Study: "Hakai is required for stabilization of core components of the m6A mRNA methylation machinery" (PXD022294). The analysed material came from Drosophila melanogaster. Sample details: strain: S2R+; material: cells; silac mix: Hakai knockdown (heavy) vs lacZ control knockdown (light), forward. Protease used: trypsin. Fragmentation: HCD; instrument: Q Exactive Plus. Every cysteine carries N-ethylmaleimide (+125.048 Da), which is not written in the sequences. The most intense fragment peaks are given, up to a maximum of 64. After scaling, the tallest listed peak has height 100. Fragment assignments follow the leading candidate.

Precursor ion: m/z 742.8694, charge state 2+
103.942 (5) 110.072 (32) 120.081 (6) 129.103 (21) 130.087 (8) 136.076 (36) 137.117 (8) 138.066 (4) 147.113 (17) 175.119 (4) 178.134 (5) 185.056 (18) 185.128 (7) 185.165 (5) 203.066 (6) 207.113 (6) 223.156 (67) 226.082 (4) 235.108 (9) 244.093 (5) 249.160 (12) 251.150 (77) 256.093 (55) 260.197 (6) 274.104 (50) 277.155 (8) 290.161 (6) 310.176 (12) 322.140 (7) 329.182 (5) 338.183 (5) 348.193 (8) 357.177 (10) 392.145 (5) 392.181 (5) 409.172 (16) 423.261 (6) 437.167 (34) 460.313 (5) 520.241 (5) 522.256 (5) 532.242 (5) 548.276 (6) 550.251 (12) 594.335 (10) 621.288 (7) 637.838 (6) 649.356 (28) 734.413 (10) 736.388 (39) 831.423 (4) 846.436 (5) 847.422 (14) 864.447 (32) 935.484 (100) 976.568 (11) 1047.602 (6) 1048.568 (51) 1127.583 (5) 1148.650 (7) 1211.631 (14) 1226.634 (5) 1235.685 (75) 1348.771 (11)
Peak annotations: 147.113 y1 +K; 310.176 y2 +Y; 423.261 y3 +L; 649.356 y5 +PQ(deam); 736.388 y6 +S; 864.447 y7 +Q; 935.484 y8 +A; 1048.568 y9 +L; 1211.631 y10 +Y; 203.066 b2 +DS; 274.104 b3 +A; 437.167 b4 +Y; 550.251 b5 +L; 621.288 b6 +A; 129.103 y1-H2O; 130.087 y1-NH3; 846.436 y7-H2O; 847.422 y7-NH3; 185.056 b2-H2O; 256.093 b3-H2O; 532.242 b5-H2O; 409.172 a4; 522.256 a5; 185.128 internal LA; 207.113 internal AY-CO; 235.108 internal AY; 249.160 internal YL-CO; 277.155 internal YL; 322.140 internal SAY; 348.193 internal AYL; 136.076 immonium Y
Likeliest peptide: DSAYLAQSPQ(deam)LYK 98%
Molecular formula: C67H101N15O23
Monoisotopic mass: 1483.7195 Da
Mass error: +3.2 ppm
Bond coverage: 10 of 12
Source protein: Aspartate--tRNA ligase, cytoplasmic (AspRS, Q9XYM1)
Residues: 272-284
Precursor neutral mass: 1483.724 Da
Order taken from the database: D1-S2, P9-Q10